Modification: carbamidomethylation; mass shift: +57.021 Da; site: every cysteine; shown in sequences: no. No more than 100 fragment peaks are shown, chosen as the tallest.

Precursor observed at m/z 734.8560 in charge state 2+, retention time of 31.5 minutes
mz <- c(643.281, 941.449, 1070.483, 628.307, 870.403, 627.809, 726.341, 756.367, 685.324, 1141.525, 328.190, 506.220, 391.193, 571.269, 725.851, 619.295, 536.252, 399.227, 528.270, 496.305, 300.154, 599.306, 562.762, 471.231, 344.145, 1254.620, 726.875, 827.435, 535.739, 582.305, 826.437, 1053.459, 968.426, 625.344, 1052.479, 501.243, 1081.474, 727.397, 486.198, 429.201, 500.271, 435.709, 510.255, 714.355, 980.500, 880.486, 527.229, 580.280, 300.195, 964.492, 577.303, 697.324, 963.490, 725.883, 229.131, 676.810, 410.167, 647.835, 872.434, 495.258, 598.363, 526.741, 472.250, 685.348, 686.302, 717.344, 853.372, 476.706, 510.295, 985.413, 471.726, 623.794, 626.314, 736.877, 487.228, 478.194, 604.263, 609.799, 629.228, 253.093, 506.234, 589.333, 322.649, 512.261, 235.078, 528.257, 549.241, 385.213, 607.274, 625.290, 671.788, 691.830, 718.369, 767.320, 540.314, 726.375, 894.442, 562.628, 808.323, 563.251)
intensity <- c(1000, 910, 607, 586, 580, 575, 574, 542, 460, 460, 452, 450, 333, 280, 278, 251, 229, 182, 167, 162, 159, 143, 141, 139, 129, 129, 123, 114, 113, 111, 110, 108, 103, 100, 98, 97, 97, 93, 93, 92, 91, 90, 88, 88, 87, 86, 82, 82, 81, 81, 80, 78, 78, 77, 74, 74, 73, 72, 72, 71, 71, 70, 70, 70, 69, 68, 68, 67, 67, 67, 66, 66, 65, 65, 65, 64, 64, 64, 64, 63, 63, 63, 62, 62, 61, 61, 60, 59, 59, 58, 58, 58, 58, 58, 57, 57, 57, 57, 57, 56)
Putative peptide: VDLAEANLHDTDR, 99%
Precursor mass error: +1.4 ppm
Explained intensity: 71%
Cleavages seen: 10 of 12
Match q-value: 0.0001
Order not fixed by the main ion series: T11-R13
Marked peaks: {"y3": 391.193, "y4": 506.220, "y5": 643.281, "y6": 756.367, "y7": 870.403, "y7++": 435.709, "y8": 941.449, "y8++": 471.231, "y9": 1070.483, "y9++": 535.739, "y10": 1141.525, "y10++": 571.269, "y11": 1254.620, "y11++": 627.809, "y12++": 685.324, "b3": 328.190, "b4": 399.227, "b5": 528.270, "b6": 599.306, "b8": 826.437, "b9": 963.490, "y7-NH3": 853.372, "y9-H2O": 1052.479, "y9-NH3": 1053.459, "y9-H2O++": 526.741, "y9-NH3++": 527.229, "y10-NH3++": 562.762, "y11-NH3++": 619.295, "y12-NH3++": 676.810, "b5-H2O": 510.255, "a3": 300.195, "a5": 500.271, "precursor-H2O++": 725.851, "precursor-NH3++": 726.341, "HD internal": 253.093, "DLA internal": 300.154, "LAEA internal": 385.213, "DLAE internal": 429.201, "y11++ M+1": 628.307, "b8 M+1": 827.435, "b9 M+1": 964.492}

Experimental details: Source organism: Adineta vaga. Conditions of this sample: material: whole animal soluble protein extract. Protease: trypsin. Spectrometer: timsTOF Pro.